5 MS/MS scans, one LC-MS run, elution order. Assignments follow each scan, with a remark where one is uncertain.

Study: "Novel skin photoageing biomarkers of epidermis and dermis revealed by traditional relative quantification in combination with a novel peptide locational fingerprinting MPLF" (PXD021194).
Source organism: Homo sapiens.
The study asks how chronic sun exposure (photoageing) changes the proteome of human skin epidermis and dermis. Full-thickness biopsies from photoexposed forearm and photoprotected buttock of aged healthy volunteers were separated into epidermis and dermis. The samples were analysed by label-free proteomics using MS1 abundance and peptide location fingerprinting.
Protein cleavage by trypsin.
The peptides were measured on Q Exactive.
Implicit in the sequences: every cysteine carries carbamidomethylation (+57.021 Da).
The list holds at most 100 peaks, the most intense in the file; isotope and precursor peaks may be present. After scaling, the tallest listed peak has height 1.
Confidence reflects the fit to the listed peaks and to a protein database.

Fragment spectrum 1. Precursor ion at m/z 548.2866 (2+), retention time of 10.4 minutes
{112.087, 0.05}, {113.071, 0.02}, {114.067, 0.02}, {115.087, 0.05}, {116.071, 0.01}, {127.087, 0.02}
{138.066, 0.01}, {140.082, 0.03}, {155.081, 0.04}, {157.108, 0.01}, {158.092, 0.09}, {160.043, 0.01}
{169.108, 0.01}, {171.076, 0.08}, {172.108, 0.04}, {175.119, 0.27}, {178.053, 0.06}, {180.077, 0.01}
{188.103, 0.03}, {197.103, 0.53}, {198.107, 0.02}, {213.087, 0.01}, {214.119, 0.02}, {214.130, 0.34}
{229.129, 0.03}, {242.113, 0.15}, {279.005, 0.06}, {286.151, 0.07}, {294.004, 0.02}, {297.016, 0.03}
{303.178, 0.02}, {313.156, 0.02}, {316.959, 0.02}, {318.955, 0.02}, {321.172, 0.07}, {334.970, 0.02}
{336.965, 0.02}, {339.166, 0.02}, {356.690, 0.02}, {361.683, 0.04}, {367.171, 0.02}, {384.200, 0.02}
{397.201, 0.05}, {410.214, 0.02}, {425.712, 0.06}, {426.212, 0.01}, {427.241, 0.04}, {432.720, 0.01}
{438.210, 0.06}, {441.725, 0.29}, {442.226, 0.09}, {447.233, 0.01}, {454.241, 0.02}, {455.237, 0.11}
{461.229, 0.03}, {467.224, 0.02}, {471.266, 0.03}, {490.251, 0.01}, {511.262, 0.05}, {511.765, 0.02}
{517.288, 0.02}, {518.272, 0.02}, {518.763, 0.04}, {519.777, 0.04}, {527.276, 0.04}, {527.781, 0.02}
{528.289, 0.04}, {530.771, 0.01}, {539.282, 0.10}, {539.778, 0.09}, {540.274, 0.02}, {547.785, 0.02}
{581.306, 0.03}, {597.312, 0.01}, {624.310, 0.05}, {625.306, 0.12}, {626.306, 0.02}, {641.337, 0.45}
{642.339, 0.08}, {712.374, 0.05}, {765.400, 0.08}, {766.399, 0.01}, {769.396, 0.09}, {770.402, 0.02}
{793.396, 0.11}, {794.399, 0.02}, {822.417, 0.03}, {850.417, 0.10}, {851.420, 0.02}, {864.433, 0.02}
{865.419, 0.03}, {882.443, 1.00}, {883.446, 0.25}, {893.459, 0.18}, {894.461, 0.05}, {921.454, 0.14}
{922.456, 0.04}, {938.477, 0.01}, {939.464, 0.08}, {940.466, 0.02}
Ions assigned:
| m/z | ion |
|---|---|
| 882.443 | y9 |
| 197.103 | b2-NH3 |
| 641.337 | y6 |
| 214.130 | b2 |
| 441.725 | y9++ |
| 175.119 | y1 |
| 883.446 | y9 isotope |
| 893.459 | a10 |
| 242.113 | internal SGP |
| 921.454 | b10 |
| 793.396 | b9 |
| 455.237 | b5 |
| 539.282 | prec-H2O++ |
| 442.226 | y9++ isotope |
| 158.092 | y1-NH3 |
| 642.339 | y6 isotope |
| 765.400 | a9 |
| 321.172 | y6++ |
| 286.151 | y2-NH3 |
| 438.210 | b5-NH3 |
| 397.201 | b9++ |
| 511.262 | y10-NH3++ |
| 624.310 | y6-NH3 |
| 894.461 | a10 isotope |
| 112.087 | Imm-R-NH3 |
| 922.456 | b10 isotope |
| 519.777 | y10++ |
| 155.081 | internal GP |
| 427.241 | a5 |
| 865.419 | y9-NH3 |
| 461.229 | b10++ |
| 303.178 | y2 |
| 511.765 | y10-NH3++ isotope |
| 794.399 | b9 isotope |
| 864.433 | y9-H2O |
| 198.107 | b2-NH3 isotope |
| 339.166 | internal SGPP |
| 467.224 | internal PPGSQ |
| 127.087 | internal GP-CO |
| 766.399 | a9 isotope |
| 157.108 | y1-H2O |
| 432.720 | y9-H2O++ |
| 447.233 | y4 |
Shortlist:
1. GRSGPPPGSQR: very high, 99%
Molecular formula: C44H74N18O15
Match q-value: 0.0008
Measured neutral mass: 1094.559 Da

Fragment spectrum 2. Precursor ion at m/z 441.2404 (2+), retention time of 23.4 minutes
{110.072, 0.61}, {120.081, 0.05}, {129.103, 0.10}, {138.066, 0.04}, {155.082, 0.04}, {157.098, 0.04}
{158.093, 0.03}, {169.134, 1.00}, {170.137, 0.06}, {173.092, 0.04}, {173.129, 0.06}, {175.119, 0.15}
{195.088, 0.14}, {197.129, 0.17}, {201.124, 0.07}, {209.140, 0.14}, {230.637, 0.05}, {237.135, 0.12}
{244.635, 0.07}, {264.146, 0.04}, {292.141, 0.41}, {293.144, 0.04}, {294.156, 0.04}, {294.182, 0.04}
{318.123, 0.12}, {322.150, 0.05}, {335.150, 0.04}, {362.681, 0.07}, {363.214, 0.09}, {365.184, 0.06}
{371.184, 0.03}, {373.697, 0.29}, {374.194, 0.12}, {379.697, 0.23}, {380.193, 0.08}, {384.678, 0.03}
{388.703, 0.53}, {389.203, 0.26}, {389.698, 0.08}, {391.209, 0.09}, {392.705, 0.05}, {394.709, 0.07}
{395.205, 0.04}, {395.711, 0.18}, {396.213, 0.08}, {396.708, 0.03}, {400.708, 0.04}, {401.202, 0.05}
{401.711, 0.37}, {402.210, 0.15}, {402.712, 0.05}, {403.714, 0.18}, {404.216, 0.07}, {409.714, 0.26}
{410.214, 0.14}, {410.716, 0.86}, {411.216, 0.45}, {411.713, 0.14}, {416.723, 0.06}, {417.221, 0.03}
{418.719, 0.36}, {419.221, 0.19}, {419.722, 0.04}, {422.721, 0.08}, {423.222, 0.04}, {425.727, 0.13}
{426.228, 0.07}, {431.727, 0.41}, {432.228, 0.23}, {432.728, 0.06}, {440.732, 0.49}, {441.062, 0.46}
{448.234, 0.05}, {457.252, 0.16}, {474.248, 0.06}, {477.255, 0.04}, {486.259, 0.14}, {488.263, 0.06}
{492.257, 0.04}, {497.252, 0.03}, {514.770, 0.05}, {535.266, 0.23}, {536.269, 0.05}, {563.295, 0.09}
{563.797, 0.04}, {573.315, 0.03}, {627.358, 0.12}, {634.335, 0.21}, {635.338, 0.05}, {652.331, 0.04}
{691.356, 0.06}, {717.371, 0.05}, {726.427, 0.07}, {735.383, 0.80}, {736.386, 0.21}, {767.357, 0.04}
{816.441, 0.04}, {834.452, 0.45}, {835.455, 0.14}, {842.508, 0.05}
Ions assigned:
| m/z | ion |
|---|---|
| 735.383 | b6 |
| 736.386 | b6 isotope |
| 457.252 | y3 |
| 129.103 | y1-H2O |
| 201.124 | a2 |
| 717.371 | b6-H2O |
| 120.081 | Imm-F |
| 294.182 | y2 |
Shortlist:
1. VEPVYFK: very low, 25%
Measured neutral mass: 880.466 Da

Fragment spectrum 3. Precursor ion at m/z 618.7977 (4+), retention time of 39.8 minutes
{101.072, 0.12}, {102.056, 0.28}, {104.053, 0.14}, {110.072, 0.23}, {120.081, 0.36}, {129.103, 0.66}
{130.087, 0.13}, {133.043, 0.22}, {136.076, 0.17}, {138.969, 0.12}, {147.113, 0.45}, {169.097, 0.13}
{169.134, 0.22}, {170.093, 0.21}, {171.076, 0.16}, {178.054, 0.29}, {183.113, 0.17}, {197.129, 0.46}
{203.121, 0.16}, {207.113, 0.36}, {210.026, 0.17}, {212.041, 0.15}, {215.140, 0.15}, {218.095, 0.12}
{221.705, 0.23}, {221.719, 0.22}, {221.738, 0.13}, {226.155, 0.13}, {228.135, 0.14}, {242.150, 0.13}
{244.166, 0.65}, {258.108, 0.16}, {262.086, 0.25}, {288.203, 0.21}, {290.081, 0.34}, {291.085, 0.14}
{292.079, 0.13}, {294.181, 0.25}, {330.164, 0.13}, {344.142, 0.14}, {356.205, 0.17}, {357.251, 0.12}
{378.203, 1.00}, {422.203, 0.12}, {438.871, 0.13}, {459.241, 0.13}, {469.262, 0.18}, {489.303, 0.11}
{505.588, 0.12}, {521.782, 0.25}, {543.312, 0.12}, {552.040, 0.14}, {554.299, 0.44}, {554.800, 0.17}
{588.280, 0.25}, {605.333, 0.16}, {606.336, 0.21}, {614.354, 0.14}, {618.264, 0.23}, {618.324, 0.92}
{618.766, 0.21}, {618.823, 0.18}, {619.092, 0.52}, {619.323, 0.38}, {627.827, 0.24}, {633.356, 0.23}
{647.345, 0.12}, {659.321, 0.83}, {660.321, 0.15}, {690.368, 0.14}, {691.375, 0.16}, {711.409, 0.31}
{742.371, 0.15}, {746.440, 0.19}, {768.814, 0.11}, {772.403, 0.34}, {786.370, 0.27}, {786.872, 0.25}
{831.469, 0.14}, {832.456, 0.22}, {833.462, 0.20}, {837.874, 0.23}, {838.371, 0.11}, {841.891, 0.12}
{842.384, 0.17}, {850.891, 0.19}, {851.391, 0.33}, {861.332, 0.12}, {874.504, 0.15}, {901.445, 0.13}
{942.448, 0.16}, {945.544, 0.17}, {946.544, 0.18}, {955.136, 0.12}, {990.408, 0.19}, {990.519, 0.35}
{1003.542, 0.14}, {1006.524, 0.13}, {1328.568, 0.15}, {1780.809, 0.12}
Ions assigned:
| m/z | ion |
|---|---|
| 659.321 | b6 |
| 129.103 | y1-H2O |
| 244.166 | y2 |
| 147.113 | y1 |
| 772.403 | b7 |
| 851.391 | y16++ isotope |
| 711.409 | y7 |
| 102.056 | Imm-E |
| 786.370 | y15++ |
| 588.280 | b5 |
| 786.872 | y15++ isotope |
| 627.827 | y12++ |
| 837.874 | b15++ |
| 133.043 | Imm-C(cam) |
| 850.891 | y16++ |
| 469.262 | y4-NH3 |
| 356.205 | y7++ |
| 842.384 | y16-NH3++ |
| 258.108 | internal AGE |
| 660.321 | b6 isotope |
| 614.354 | y6 |
| 330.164 | b6++ |
| 901.445 | b8 |
| 169.097 | b2-NH3 |
| 459.241 | b4 |
| 130.087 | y1-NH3 |
| 226.155 | y2-H2O |
| 841.891 | y16-H2O++ |
| 543.312 | y5 |
| 357.251 | y3 |
| 101.072 | Imm-Q |
| 838.371 | b15++ isotope |
Shortlist:
1. KGICEALEDSDGRQDSPAGELPK: very high, 99%
Molecular formula: C101H166N30O40S
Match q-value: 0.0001
Measured neutral mass: 2471.162 Da

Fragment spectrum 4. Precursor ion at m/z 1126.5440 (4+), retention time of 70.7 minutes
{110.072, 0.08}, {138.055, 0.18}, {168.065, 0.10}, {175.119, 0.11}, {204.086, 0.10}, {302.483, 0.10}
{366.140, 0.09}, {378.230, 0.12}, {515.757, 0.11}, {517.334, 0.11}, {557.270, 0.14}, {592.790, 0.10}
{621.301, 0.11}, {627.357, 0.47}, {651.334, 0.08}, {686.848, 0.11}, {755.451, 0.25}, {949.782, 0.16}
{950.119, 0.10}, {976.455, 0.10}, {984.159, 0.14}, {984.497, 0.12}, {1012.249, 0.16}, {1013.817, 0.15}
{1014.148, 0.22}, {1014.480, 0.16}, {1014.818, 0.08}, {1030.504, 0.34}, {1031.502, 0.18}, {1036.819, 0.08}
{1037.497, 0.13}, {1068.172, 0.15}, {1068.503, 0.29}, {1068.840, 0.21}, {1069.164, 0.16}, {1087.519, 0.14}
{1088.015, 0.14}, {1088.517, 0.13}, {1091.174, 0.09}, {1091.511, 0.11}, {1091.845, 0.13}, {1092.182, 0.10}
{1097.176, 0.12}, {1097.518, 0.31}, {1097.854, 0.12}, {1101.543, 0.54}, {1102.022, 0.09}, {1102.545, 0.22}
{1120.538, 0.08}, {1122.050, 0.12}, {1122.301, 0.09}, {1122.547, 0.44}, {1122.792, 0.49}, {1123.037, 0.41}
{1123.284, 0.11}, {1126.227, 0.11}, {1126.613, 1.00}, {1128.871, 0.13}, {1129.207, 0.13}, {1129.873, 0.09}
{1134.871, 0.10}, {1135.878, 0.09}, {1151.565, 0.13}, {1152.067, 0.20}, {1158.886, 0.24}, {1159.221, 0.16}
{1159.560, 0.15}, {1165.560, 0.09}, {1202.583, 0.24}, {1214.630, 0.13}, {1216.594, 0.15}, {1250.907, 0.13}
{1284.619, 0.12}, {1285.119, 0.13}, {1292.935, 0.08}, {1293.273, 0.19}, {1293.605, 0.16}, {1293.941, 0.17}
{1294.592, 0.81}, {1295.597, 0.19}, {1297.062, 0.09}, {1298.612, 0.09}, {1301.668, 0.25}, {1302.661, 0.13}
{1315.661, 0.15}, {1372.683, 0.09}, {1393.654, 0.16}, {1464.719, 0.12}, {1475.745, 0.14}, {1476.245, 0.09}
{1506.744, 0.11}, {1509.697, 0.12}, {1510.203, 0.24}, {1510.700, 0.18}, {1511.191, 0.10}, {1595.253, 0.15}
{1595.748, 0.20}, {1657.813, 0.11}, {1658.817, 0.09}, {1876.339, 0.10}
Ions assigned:
| m/z | ion |
|---|---|
| 1101.543 | y9 |
| 1122.792 | prec-NH3++++ 2nd isotope |
| 627.357 | y5 |
| 1122.547 | prec-NH3++++ isotope |
| 1123.037 | prec-NH3++++ 3rd isotope |
| 1030.504 | b9 |
| 1097.518 | b29+++ isotope |
| 1068.503 | b28+++ isotope |
| 755.451 | y6 |
| 1301.668 | y11 |
| 1510.203 | y25++ isotope |
| 1202.583 | b11 |
| 1014.148 | b27+++ isotope |
| 1102.545 | y9 isotope |
| 1068.840 | b28+++ 2nd isotope |
| 1152.067 | y19++ isotope |
| 1293.273 | b34+++ isotope |
| 1510.700 | y25++ 2nd isotope |
| 1031.502 | b9 isotope |
| 1293.941 | b34+++ 3rd isotope |
| 1293.605 | b34+++ 2nd isotope |
| 1014.480 | b27+++ 2nd isotope |
| 1013.817 | b27+++ |
| 1068.172 | b28+++ |
| 1315.661 | b12 |
| 1087.519 | y18++ |
| 1088.015 | y18++ isotope |
| 557.270 | b10-H2O++ |
| 1285.119 | y21++ isotope |
| 1214.630 | y10 |
| 1302.661 | y11 isotope |
| 1151.565 | y19++ |
| 1088.517 | y18++ 2nd isotope |
| 1509.697 | y25++ |
| 1464.719 | y12 |
| 1097.854 | b29+++ 2nd isotope |
| 1097.176 | b29+++ |
| 378.230 | y6++ |
| 1122.050 | prec-H2O++++ |
| 1284.619 | y21++ |
| 1657.813 | b16 |
| 515.757 | b9++ |
| 175.119 | y1 |
| 686.848 | b13++ |
| 1511.191 | y25++ 3rd isotope |
| 1134.871 | b30+++ |
| 592.790 | b11-H2O++ |
| 1658.817 | b16 isotope |
| 1122.301 | prec-NH3++++ |
| 1372.683 | b13 |
| 1298.612 | b23++ |
| 1165.560 | b21++ |
| 110.072 | Imm-H |
| 651.334 | y11++ |
| 1292.935 | b34+++ |
| 1014.818 | b27+++ 3rd isotope |
Shortlist:
1. ALCDRDVTVTAIGIGDMFHEKHESENLYSIACDKPQQVR: very high, 99%
Molecular formula: C191H304N56O64S3
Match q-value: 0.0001
Measured neutral mass: 4502.147 Da

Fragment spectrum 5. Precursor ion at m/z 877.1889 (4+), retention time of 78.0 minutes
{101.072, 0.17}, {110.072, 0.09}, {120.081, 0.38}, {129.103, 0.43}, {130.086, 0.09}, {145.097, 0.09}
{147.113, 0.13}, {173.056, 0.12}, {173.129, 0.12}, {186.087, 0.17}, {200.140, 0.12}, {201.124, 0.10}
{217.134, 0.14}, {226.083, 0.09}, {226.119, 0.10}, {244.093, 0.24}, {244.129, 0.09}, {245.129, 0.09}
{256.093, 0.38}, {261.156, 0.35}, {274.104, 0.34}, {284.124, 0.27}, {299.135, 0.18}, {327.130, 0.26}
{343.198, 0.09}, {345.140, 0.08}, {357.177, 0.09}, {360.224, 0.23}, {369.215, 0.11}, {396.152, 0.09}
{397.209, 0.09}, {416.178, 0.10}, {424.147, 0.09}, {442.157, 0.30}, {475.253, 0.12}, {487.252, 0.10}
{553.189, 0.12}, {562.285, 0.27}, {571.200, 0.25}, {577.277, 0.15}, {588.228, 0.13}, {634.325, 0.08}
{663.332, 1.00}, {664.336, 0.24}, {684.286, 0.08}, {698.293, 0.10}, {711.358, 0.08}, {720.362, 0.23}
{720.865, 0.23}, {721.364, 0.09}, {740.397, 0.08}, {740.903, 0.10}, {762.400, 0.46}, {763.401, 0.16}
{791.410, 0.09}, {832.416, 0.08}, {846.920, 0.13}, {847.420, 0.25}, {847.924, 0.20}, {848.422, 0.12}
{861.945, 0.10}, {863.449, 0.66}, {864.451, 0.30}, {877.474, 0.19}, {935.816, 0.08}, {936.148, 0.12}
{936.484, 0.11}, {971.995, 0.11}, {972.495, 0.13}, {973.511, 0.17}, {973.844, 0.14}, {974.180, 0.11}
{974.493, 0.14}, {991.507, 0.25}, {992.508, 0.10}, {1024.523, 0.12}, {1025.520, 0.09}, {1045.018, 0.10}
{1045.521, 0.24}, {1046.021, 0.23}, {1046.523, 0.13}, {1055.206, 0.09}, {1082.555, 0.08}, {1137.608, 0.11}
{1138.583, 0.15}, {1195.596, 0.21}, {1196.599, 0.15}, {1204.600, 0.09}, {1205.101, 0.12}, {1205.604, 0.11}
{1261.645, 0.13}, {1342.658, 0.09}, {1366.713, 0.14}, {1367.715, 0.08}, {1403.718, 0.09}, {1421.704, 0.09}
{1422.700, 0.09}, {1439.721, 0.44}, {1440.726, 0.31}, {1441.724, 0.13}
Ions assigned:
| m/z | ion |
|---|---|
| 663.332 | y6 |
| 863.449 | y8 |
| 762.400 | y7 |
| 1439.721 | y13 |
| 129.103 | y1-H2O |
| 120.081 | Imm-F |
| 256.093 | b3-H2O |
| 261.156 | y2 |
| 274.104 | b3 |
| 1440.726 | y13 isotope |
| 864.451 | y8 isotope |
| 442.157 | b5-NH3 |
| 562.285 | y5 |
| 327.130 | b4-H2O |
| 991.507 | y9 |
| 571.200 | b6-NH3 |
| 664.336 | y6 isotope |
| 244.093 | internal NE |
| 720.865 | y13++ isotope |
| 720.362 | y13++ |
| 360.224 | y3 |
| 1195.596 | y11 |
| 186.087 | internal AN |
| 101.072 | Imm-Q |
| 973.511 | y26+++ |
| 763.401 | y7 isotope |
| 1196.599 | y11 isotope |
| 1138.583 | y10 |
| 577.277 | internal PFGFQ |
| 973.844 | y26+++ isotope |
| 217.134 | internal PF-CO |
| 588.228 | b6 |
| 1441.724 | y13 2nd isotope |
| 147.113 | y1 |
| 475.253 | y4 |
| 936.148 | y25+++ isotope |
| 1205.101 | y21++ isotope |
| 173.129 | internal TV-CO |
| 173.056 | b2 |
| 936.484 | y25+++ 2nd isotope |
| 1205.604 | y21++ 2nd isotope |
| 974.180 | y26+++ 2nd isotope |
| 487.252 | y9-H2O++ |
| 416.178 | internal TANE |
| 992.508 | y9 isotope |
| 201.124 | internal TV |
| 110.072 | Imm-H |
| 721.364 | y13++ 2nd isotope |
| 244.129 | y2-NH3 |
| 226.083 | internal NE-H2O |
| 343.198 | y3-NH3 |
| 1342.658 | y12 |
| 1422.700 | y13-NH3 |
| 357.177 | internal NEI |
| 245.129 | internal PF |
| 130.086 | y1-NH3 |
| 1421.704 | y13-H2O |
| 1204.600 | y21++ |
| 345.140 | b4 |
| 684.286 | b7-NH3 |
| 711.358 | y13-H2O++ |
| 935.816 | y25+++ |
Shortlist:
1. GDTANEIGQVLHFENVKDVPFGFQTVTSDVNK: very high, 99%
Molecular formula: C155H237N41O52
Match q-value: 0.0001
Measured neutral mass: 3504.726 Da